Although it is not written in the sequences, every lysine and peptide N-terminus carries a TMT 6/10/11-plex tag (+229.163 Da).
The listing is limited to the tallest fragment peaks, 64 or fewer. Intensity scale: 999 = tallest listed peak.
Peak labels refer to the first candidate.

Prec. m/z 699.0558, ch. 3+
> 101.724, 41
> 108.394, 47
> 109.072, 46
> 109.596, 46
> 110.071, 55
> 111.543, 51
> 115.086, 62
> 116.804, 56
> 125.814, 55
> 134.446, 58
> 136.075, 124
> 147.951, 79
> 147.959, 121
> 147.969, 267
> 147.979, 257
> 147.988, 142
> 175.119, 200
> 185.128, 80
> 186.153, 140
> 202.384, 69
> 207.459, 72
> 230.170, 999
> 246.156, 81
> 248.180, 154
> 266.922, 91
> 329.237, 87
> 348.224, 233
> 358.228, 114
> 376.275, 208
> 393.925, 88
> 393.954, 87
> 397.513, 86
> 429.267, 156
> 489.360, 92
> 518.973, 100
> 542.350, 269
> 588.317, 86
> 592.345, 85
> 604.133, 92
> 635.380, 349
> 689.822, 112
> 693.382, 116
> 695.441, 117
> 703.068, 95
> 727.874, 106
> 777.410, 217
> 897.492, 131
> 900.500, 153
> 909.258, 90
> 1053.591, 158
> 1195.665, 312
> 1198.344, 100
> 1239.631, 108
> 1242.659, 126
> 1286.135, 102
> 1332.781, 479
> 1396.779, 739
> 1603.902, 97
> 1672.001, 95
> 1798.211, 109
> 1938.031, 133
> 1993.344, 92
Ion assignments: 175.12: y1+, 695.44: y3+, 348.22: y3++, 897.49: y5+, 1053.59: y7+, 1195.67: y9+, 727.87: y12++, 777.41: y13++, 358.23: b1+, 429.27: b2+, 542.35: b3+, 900.50: b7+, 693.38: precursor-NH3+++, 136.08: imm(Y), 230.17: tag ion
Top hit: QALVGSDAAGVSDKYR, probability 99%
Modifications: only the fixed ones; Elemental formula: C85[13C]8H153N23[15N]2O29; Monoisotopic mass: 2094.1475 Da; Intensity explained: 37%; Cleavages seen: 9 of 15; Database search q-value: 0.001; Precursor neutral mass: 2094.146 Da; Specificity: one end was not made by the enzyme

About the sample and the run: Organism: Canis lupus familiaris. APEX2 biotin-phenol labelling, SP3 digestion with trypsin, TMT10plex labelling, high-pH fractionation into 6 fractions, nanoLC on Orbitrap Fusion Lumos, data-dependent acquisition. Sample conditions: strain: MDCK-II. Digest: trypsin. Instrument | Orbitrap Fusion Lumos.